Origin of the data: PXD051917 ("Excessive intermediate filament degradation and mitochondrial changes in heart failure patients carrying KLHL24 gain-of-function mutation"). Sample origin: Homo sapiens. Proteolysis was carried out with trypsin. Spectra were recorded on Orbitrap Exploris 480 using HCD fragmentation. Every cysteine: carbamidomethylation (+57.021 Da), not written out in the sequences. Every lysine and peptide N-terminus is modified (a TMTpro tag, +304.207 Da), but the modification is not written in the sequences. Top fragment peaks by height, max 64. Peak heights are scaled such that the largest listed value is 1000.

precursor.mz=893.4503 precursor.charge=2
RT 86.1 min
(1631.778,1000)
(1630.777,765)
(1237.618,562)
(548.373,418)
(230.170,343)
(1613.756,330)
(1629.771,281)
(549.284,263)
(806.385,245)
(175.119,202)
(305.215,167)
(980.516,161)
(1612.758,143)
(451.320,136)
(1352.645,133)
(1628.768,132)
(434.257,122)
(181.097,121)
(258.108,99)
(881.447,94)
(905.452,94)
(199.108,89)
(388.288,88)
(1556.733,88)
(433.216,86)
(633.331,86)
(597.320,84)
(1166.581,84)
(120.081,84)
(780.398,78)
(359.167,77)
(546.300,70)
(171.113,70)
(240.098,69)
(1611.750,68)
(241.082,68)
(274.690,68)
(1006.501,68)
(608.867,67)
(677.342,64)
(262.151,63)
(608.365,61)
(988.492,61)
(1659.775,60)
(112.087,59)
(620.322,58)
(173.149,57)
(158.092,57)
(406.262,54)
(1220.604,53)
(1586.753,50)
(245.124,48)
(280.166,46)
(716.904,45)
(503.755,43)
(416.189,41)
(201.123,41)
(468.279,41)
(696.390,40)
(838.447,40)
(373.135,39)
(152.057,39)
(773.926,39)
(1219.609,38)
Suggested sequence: EDAGEVTFSLGNSR
How sure: 99%
Other contenders: none in contention
PTMs: only the fixed ones
Molecular formula: C69[13C]7H121N19[15N]2O28
Precursor mass error: -0.3 ppm
Cleavages seen: 12 of 13
Protein's organism: Homo sapiens
Observed mass: 1784.886 Da
Order taken from the database: G11-N12
Peaks accounted for: 175.12 [y1] | 262.15 [y2] | 433.22 [y4] | 546.30 [y5] | 633.33 [y6] | 780.40 [y7] | 881.45 [y8] | 980.52 [y9] | 1166.58 [y11] | 1237.62 [y12] | 1352.65 [y13] | 434.26 [b1] | 549.28 [b2] | 620.32 [b3] | 677.34 [b4] | 806.39 [b5] | 905.45 [b6] | 1006.50 [b7] | 158.09 [y1-NH3] | 245.12 [y2-NH3] | 359.17 [y3-NH3] | 416.19 [y4-NH3] | 1219.61 [y12-H2O] | 988.49 [b7-H2O] | 406.26 [a1] | 240.10 [int(AGE-H2O)] | 258.11 [int(AGE)] | 373.14 [int(DAGE)] | 112.09 [imm R-NH3] | 120.08 [imm F] | 305.22 [tag ion] | 1220.60 [y12-H2O 13C]